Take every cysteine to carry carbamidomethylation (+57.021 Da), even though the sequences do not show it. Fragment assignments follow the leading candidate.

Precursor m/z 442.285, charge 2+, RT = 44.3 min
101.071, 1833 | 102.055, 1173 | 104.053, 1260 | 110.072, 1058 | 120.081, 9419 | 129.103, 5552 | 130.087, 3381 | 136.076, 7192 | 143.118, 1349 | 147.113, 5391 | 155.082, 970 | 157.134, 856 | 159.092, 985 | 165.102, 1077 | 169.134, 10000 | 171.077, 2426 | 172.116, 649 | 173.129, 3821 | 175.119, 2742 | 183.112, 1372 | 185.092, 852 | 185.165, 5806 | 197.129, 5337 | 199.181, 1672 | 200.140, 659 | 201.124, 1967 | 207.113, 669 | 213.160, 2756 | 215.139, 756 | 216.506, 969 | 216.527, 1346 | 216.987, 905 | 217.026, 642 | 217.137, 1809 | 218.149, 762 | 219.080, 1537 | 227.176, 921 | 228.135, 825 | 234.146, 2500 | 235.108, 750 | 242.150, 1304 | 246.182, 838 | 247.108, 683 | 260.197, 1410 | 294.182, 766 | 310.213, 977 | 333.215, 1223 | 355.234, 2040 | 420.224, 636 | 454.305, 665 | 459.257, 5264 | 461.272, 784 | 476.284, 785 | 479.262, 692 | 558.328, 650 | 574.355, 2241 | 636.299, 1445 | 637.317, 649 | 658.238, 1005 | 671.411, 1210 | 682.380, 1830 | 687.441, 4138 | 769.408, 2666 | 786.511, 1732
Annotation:
147.113,y1
234.146,y2
333.215,y3
461.272,y4
574.355,y5
687.441,y6
786.511,y7
197.129,b2
310.213,b3
129.103,y1-H2O
130.087,y1-NH3
169.134,a2
355.234,internal-ILQ
454.305,internal-VILQ
101.071,Imm-Q
Top candidate: PVILQVSK (0.99)
Calculated monoisotopic mass: 882.5539 Da
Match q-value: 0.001
Measured neutral mass: 882.555 Da
Specificity: one end was not made by the enzyme

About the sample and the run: Digestion protease: trypsin. Peptides were fragmented with HCD.